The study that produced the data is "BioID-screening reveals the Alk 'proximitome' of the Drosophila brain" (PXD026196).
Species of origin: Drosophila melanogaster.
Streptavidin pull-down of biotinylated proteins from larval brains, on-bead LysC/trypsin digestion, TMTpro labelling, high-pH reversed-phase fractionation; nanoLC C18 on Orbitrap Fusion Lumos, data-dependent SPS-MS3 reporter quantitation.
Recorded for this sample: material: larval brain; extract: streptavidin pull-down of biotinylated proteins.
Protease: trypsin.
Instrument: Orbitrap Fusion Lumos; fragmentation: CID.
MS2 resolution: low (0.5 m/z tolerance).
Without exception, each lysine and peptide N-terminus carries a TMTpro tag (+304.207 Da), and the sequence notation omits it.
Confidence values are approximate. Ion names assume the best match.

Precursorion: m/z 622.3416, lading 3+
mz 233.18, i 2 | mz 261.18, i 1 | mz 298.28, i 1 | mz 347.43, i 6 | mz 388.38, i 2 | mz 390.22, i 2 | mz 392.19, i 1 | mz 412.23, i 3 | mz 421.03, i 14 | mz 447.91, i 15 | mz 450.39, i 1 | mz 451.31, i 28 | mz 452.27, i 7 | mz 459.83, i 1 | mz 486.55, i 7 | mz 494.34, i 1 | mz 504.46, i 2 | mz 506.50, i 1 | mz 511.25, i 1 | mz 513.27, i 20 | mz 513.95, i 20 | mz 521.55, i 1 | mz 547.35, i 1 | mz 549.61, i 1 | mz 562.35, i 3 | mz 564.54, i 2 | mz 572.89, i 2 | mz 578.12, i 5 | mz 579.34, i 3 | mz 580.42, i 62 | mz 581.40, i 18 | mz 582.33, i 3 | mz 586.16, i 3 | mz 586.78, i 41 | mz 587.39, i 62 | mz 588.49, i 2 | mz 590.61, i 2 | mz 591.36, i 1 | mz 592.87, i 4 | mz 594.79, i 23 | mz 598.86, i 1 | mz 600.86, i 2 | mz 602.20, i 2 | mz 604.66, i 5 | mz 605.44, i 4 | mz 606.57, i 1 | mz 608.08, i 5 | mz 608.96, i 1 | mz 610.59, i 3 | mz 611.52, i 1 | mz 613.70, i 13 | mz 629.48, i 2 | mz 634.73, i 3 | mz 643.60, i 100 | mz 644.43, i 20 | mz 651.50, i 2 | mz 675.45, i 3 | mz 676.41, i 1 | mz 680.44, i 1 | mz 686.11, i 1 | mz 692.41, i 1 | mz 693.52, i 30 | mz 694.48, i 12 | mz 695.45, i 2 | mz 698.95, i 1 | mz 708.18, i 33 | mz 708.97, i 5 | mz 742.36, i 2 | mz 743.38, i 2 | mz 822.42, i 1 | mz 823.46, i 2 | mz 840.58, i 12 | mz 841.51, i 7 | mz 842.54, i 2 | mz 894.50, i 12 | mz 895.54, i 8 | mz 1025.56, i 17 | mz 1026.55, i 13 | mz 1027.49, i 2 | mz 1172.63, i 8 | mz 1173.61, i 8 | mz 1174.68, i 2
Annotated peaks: y1 451.31; y2 580.42; y3 693.52; y3²⁺ 347.43; y4 840.58; y4²⁺ 421.03; y5²⁺ 486.55; y8²⁺ 608.08; b4 651.50; b6 823.46; b6²⁺ 412.23; b7 894.50; b7²⁺ 447.91; b8 1025.56; b8²⁺ 513.27; b9 1172.63; b9²⁺ 586.78; b10²⁺ 643.60; b11²⁺ 708.18; y2-H2O 562.35; y3-H2O 675.45; y1+i 452.27; y2+i 581.40; y3-H2O+i 676.41; y3+i 694.48; y4+i 841.51; b7+i 895.54; b8+i 1026.55
Match: AAFGN(+0.98)GAMFIEK (confidence 0.95)
PTMs: deamidation on N5
Formula: C73[13C]14H135N15[15N]4O23S
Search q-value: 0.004
Protein: Pyruvate carboxylase (Pcb, Q0E9E2)
Species: Drosophila melanogaster